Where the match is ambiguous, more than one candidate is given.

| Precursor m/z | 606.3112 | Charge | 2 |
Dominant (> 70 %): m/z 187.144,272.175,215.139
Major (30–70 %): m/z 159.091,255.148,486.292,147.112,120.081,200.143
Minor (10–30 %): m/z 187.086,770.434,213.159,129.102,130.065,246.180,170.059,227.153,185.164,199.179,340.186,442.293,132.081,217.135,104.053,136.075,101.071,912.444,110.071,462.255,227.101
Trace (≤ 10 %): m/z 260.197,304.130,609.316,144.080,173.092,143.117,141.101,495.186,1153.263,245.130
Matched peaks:
ion	m/z
y1 +K	147.112
y2 +V	246.180
y4 +TD	462.255
y5 +F	609.316
y8 +TAM	912.444
y1-H2O	129.102
a2	272.175
internal-TAM	304.130
internal-MFTD	495.186
M immonium	104.053
F immonium	120.081
W immonium	159.091
Likeliest peptide: WITAMFTDVK (confidence 99%)
Modifications: none | Elemental formula: C57H86N12O15S | Monoisotopic mass: 1210.6056 Da | Mass error: +1.8 ppm | Cleavages seen: 5 of 9 | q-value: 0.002 | Order not fixed by the main ion series: W1-I2, T3-M5, T7-D8

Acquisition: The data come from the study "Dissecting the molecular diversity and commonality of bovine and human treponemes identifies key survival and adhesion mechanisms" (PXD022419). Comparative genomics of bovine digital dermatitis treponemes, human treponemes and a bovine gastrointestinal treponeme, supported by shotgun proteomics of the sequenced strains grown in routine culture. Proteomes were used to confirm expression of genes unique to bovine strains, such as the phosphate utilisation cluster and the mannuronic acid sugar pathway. The digesting enzyme was trypsin. Which instrument? Q Exactive.